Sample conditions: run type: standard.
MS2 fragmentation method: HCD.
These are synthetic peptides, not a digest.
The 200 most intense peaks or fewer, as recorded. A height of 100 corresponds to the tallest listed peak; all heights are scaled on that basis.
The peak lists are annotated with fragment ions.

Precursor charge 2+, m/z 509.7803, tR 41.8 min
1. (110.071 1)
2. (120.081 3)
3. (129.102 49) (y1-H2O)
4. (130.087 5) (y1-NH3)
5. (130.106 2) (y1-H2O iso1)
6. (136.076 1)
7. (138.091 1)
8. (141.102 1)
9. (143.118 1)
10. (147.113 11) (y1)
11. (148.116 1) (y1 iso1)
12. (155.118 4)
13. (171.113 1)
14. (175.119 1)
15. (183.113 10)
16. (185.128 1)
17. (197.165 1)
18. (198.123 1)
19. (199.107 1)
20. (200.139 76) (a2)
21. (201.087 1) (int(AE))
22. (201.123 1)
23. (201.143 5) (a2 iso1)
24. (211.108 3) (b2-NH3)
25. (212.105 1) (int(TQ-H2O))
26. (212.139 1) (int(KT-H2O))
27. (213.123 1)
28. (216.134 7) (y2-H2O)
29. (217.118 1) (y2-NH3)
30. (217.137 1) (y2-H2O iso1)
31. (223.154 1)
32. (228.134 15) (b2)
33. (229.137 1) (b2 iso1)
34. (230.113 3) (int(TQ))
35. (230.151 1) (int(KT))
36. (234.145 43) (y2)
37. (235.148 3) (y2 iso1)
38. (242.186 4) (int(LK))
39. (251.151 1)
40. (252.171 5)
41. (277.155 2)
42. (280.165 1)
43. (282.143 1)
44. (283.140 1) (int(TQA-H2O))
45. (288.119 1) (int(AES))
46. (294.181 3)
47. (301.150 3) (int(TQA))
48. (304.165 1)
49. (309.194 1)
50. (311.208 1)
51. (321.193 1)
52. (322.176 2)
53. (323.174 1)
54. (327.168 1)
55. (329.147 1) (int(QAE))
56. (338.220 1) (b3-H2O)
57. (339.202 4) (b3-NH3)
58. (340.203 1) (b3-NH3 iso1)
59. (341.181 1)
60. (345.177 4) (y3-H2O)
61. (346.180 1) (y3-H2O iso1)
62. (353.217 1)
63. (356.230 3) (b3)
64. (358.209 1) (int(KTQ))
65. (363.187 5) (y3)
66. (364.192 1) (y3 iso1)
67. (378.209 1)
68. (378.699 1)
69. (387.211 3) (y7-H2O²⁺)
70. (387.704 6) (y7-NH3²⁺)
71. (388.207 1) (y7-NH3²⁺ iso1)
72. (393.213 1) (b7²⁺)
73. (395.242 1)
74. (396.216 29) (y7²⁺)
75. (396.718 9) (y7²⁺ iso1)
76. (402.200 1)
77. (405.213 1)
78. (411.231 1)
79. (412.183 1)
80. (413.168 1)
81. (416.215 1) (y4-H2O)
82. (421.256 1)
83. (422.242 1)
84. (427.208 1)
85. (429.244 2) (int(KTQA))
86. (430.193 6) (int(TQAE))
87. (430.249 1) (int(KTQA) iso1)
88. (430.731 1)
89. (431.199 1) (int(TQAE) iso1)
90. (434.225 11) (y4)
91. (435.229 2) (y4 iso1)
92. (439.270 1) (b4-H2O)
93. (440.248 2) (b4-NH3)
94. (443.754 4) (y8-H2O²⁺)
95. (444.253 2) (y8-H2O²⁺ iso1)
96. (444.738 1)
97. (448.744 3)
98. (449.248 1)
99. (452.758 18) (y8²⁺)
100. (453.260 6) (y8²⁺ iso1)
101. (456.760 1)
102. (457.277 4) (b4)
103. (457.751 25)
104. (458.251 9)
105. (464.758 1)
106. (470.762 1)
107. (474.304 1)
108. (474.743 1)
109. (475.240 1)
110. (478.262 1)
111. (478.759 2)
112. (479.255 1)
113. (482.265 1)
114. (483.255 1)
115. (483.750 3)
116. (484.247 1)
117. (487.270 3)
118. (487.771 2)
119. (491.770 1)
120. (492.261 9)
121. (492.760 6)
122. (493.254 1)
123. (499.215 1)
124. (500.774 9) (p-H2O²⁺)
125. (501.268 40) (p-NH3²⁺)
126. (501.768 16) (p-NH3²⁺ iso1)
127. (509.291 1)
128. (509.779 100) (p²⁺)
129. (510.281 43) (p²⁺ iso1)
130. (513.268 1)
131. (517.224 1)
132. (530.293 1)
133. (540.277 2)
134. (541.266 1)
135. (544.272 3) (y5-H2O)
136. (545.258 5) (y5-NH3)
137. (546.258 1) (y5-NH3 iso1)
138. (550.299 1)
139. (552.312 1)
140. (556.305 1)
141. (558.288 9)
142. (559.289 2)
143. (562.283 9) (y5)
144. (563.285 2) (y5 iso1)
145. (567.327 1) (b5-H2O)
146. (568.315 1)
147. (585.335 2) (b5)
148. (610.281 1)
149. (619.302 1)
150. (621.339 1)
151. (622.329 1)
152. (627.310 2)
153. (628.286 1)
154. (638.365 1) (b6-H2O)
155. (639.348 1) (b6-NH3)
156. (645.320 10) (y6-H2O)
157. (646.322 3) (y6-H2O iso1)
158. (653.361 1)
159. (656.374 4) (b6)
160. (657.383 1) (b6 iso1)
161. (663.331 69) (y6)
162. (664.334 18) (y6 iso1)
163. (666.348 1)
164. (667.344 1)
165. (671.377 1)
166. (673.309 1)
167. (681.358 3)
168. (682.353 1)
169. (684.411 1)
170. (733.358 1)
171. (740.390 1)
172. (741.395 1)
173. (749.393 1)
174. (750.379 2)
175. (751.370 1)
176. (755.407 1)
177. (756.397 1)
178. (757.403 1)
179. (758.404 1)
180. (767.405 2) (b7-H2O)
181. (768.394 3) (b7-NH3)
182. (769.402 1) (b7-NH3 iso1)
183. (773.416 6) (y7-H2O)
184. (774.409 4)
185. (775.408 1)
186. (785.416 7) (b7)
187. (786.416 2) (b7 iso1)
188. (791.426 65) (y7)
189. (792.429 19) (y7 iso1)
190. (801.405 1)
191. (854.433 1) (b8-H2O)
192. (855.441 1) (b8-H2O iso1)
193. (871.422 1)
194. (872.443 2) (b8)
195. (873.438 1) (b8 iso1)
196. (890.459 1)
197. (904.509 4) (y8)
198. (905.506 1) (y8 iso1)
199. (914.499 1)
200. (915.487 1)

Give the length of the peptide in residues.
A total of 9 residues.

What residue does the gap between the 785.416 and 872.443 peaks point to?
That is a gap of 87.027, so it matches serine (S) (residue mass 87.032).

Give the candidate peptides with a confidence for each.
1. NLKTQAESK [99%]

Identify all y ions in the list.
y1, y2, y3, y4, y5, y6, y7 and y8.

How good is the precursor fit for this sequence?
By calculation the m/z is 509.7800, which means an error of +0.6 ppm.

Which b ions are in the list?
b2, b3, b4, b5, b6, b7 and b8.